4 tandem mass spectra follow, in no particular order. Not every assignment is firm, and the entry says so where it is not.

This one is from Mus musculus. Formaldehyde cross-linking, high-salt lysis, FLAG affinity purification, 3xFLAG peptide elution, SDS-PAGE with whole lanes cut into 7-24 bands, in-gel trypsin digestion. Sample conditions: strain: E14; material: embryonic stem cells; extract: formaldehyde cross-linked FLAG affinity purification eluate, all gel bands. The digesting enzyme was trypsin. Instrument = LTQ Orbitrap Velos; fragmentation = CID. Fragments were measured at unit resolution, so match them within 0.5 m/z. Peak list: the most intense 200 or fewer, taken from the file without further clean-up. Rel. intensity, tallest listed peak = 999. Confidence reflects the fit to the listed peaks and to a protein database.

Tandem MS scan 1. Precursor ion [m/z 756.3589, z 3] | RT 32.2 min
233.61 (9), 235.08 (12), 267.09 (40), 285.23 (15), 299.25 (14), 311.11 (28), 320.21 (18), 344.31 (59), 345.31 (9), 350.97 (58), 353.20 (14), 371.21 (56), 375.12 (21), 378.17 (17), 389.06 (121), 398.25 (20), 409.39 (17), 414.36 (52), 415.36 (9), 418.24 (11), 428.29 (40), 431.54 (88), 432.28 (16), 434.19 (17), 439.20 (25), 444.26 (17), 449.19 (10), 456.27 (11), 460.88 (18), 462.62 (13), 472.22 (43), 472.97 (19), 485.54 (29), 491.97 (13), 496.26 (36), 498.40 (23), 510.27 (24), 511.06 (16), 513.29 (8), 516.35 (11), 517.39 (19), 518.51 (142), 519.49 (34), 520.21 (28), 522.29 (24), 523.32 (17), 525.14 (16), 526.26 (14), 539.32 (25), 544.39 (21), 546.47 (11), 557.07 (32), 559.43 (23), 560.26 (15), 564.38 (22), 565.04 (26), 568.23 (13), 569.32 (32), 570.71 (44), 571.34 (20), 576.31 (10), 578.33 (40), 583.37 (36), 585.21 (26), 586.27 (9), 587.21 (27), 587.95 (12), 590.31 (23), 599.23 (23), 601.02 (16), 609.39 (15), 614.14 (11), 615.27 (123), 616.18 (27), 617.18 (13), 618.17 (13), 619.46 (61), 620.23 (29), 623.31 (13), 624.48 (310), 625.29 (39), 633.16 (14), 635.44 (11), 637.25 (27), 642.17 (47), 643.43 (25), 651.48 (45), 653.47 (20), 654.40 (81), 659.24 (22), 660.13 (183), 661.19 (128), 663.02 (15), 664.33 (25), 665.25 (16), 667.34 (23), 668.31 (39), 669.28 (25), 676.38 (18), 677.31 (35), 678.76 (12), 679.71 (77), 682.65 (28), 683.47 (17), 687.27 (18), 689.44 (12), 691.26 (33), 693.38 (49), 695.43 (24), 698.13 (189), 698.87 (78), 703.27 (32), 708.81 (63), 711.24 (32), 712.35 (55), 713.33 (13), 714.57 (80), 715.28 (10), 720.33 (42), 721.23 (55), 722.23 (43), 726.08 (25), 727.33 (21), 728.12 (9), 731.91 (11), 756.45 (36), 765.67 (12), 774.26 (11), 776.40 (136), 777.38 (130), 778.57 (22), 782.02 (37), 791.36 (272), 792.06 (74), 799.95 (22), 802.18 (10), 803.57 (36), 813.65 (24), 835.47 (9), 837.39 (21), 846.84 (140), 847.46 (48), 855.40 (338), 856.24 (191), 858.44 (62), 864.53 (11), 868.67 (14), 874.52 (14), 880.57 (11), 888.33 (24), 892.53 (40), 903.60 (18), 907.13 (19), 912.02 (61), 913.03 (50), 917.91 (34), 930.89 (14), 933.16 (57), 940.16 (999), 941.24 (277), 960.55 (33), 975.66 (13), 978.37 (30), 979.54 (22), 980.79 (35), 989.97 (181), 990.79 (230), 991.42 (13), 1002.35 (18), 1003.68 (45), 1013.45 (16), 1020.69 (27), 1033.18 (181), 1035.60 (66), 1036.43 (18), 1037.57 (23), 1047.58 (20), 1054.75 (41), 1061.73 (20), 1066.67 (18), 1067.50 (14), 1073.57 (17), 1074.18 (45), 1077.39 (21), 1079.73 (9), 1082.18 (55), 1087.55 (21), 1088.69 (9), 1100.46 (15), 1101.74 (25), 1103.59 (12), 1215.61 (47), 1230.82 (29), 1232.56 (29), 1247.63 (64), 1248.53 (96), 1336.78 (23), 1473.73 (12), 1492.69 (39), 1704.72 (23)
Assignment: SNSVGIQ[+0.9840]DAFPDGSDPTFQKR, probability 55%; else SN[+0.9840]SVGIQDAFPDGSDPTFQKR, probability 10%
The site of the modification is ambiguous.
Peaks accounted for under the best match:
| m/z | ion |
|---|---|
| 389.06 | y6^2 |
| 431.54 | y3 |
| 518.51 | y9^2 |
| 624.48 | y11^2 |
| 679.71 | y5 |
| 698.13 | y12^2 |
| 776.40 | y6 |
| 791.36 | y14^2 |
| 846.84 | y15-H2O^2 |
| 855.40 | y15^2 |
| 940.16 | y17^2 |
| 989.97 | y18^2 |
| 1020.69 | b10 |
| 1035.60 | y9 |
| 1036.43 | y9 13C |

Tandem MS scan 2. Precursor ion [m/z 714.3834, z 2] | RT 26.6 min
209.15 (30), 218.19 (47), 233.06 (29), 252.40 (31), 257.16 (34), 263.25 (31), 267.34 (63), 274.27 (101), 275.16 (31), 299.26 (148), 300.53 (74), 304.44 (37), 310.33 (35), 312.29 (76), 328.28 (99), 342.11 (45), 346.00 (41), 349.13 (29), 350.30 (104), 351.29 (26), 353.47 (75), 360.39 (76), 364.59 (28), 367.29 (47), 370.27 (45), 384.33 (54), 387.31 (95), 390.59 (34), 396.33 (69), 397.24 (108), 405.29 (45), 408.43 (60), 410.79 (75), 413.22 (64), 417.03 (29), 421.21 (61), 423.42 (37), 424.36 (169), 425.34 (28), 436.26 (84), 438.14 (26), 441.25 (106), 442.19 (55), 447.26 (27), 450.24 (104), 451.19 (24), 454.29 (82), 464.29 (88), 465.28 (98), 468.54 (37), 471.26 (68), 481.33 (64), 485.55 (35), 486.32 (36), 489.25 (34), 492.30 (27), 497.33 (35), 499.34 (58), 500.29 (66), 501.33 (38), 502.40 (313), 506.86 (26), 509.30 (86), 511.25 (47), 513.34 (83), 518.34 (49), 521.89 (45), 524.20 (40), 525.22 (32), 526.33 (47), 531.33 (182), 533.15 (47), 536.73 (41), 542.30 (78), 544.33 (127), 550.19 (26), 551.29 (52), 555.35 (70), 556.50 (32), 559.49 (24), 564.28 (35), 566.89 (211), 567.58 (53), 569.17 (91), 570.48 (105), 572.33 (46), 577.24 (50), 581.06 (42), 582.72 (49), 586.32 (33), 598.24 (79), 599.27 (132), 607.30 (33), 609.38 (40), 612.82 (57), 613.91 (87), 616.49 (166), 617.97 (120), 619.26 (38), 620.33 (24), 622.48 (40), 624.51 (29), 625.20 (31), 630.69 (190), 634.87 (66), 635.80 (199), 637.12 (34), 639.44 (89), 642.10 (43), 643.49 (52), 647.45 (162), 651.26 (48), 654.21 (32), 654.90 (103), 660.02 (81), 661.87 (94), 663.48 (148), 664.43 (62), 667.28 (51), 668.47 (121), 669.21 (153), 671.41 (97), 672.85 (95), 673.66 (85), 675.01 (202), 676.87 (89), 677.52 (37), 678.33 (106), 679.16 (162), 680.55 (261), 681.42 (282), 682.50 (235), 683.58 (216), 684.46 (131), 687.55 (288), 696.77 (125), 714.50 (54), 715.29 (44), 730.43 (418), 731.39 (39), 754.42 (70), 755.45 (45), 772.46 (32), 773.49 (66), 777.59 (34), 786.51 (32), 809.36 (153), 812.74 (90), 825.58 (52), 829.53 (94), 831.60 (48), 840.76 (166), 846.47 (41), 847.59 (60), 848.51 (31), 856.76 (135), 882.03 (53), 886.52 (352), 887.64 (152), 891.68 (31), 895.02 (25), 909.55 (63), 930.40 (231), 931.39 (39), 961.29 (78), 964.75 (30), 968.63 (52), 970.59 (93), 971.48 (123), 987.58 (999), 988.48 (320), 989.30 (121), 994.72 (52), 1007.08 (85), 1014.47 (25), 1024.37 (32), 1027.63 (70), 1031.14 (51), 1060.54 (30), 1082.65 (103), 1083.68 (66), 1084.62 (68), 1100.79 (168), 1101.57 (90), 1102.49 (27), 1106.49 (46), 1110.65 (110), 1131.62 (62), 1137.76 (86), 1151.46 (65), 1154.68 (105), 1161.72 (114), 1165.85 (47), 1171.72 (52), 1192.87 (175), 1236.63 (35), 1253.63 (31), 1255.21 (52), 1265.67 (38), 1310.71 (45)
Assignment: AANAITK[+27.9949]NNDLVR, probability 90%
Peaks accounted for:
| m/z | ion |
|---|---|
| 257.16 | b3 |
| 274.27 | y2 |
| 328.28 | b4 |
| 370.27 | y3-NH3 |
| 387.31 | y3 |
| 424.36 | b5-NH3 |
| 425.34 | b5-NH3 13C |
| 441.25 | b5 |
| 502.40 | y4 |
| 616.49 | y5 |
| 679.16 | y12^2 |
| 681.42 | b7-NH3 |
| 730.43 | y6 |
| 731.39 | y6 13C |
| 886.52 | y7 |
| 887.64 | y7 13C |
| 909.55 | b9-NH3 |
| 970.59 | y8-NH3 |
| 987.58 | y8 |
| 988.48 | y8 13C |
| 1082.65 | y9-H2O |
| 1100.79 | y9 |
| 1154.68 | b11 |
| 1171.72 | y10 |
| 1253.63 | b12 |

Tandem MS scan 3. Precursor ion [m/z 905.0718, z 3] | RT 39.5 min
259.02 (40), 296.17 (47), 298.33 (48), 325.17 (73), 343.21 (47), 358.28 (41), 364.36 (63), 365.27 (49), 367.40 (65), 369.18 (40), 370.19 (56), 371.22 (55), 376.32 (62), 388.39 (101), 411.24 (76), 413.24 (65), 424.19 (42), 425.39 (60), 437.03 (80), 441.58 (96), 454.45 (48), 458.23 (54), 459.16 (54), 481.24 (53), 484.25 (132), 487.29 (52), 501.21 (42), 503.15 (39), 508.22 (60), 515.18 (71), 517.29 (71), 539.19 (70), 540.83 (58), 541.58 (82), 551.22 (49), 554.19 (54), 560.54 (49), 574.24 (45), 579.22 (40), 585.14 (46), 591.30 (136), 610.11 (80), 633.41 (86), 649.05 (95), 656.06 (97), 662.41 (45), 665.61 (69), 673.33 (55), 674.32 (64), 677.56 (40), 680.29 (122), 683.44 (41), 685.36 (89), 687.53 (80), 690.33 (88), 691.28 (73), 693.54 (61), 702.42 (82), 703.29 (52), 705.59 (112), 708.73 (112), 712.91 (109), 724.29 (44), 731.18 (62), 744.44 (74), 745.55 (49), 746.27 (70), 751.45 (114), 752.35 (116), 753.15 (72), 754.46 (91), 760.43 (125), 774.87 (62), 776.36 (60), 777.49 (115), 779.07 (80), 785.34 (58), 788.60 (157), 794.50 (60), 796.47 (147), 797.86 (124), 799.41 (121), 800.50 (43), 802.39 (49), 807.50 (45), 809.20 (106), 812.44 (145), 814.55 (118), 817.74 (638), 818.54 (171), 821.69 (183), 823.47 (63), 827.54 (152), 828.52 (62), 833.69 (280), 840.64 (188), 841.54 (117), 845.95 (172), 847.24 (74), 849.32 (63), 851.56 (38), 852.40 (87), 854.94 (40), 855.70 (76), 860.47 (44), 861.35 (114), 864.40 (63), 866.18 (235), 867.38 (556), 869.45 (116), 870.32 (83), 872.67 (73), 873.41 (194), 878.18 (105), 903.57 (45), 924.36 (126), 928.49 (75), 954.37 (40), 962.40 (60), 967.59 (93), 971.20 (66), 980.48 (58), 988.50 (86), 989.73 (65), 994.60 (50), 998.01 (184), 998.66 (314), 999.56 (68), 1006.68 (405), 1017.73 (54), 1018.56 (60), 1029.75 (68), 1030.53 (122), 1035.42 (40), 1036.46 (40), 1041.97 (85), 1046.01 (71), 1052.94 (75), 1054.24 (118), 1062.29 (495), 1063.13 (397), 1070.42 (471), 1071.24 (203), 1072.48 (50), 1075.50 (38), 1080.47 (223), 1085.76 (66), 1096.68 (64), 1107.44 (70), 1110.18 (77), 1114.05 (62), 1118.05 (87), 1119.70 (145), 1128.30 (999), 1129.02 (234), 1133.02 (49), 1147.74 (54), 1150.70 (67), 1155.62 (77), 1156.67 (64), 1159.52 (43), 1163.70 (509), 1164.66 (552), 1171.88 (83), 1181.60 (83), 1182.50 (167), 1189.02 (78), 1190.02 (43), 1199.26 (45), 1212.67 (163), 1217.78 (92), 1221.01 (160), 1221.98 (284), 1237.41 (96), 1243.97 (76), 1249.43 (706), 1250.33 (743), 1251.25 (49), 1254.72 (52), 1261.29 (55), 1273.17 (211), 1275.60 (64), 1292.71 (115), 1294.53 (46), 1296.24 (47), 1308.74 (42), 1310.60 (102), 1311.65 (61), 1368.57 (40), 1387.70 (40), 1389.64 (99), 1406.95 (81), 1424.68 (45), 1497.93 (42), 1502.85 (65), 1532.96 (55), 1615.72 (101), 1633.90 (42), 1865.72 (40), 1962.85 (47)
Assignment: NTGDADQW[+31.9898]C[+57.0215]PLLETLTDAEM[+15.9949]EKK, probability 75%
Peaks accounted for:
| m/z | ion |
|---|---|
| 484.25 | y8^2 |
| 551.22 | y4 |
| 574.24 | b6 |
| 591.30 | y10^2 |
| 656.06 | y11^2 |
| 680.29 | y5 |
| 702.42 | b12^2 or b7 |
| 751.45 | y6 |
| 814.55 | y20^3 |
| 817.74 | y14^2 or b14^2 |
| 833.69 | y21^3 |
| 866.18 | y7 |
| 867.38 | y22^3 |
| 924.36 | b16^2 |
| 967.59 | y8 |
| 1006.68 | y16^2 |
| 1062.29 | b9-H2O |
| 1063.13 | b9-H2O 13C |
| 1070.42 | y17^2 |
| 1080.47 | y9 or b9 |
| 1128.30 | y18^2 |
| 1163.70 | y19^2 |
| 1181.60 | y10 |
| 1221.01 | y20^2 |
| 1249.43 | y21^2 |
| 1310.60 | y11 |
| 1311.65 | y11 13C |
| 1615.72 | b14-H2O or y14-H2O |
| 1962.85 | b17 |

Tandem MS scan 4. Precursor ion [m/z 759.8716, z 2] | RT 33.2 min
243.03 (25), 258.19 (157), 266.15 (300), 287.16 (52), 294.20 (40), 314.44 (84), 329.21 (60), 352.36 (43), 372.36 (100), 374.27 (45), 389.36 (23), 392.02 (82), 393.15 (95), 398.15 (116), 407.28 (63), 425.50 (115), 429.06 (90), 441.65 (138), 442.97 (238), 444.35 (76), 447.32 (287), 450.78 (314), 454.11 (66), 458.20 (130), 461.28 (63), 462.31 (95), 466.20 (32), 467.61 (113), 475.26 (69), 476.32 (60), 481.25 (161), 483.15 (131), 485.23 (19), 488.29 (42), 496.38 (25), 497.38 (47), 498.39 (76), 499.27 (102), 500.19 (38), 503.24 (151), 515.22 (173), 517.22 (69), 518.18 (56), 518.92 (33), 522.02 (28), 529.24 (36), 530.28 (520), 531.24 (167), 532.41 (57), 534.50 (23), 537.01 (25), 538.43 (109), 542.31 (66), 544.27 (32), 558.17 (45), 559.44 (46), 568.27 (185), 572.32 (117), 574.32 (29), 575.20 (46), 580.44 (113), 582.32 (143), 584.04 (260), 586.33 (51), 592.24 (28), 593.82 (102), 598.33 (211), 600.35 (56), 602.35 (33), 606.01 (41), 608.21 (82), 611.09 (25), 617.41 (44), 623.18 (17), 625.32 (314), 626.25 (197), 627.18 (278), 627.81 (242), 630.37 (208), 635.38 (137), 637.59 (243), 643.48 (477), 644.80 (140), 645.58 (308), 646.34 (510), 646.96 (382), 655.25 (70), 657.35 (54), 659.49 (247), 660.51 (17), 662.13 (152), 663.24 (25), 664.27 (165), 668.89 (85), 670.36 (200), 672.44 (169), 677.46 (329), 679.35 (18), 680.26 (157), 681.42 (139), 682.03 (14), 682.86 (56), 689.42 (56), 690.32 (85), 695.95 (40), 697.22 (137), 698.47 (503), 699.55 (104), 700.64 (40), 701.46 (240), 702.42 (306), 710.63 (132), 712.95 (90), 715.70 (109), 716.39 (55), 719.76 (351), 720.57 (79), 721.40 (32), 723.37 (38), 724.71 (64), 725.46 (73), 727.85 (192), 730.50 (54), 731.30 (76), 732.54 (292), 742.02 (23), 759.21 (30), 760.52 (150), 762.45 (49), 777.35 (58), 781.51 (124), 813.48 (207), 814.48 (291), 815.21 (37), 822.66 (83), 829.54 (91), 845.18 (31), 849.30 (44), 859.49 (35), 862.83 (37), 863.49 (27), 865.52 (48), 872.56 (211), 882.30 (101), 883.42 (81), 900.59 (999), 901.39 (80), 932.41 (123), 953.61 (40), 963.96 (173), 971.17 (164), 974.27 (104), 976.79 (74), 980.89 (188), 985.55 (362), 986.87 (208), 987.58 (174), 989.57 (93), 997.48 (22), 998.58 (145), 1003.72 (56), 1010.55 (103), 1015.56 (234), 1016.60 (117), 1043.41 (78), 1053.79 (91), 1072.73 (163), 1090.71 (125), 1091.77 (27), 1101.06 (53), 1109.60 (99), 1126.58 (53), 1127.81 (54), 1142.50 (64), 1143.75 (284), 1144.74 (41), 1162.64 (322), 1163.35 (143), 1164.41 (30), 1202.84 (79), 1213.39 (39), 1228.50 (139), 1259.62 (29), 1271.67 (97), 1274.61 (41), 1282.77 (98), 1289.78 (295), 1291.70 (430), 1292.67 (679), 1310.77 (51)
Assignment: VQEFDSGLLHW[+31.9898]R, probability 90%
Peaks accounted for:
| m/z | ion |
|---|---|
| 329.21 | a3 |
| 393.15 | y2 |
| 450.78 | y7^2 |
| 530.28 | y3 |
| 531.24 | y3 13C |
| 602.35 | b5-NH3 |
| 625.32 | y4-H2O |
| 643.48 | y4 |
| 646.34 | y10^2 |
| 689.42 | b6-NH3 |
| 710.63 | y11^2 |
| 813.48 | y6 |
| 859.49 | b8-NH3 |
| 900.59 | y7 |
| 989.57 | b9 |
| 998.58 | y8-NH3 |
| 1015.56 | y8 |
| 1016.60 | y8 13C |
| 1109.60 | b10-NH3 |
| 1126.58 | b10 |
| 1162.64 | y9 |
| 1274.61 | y10-NH3 |
| 1291.70 | y10 |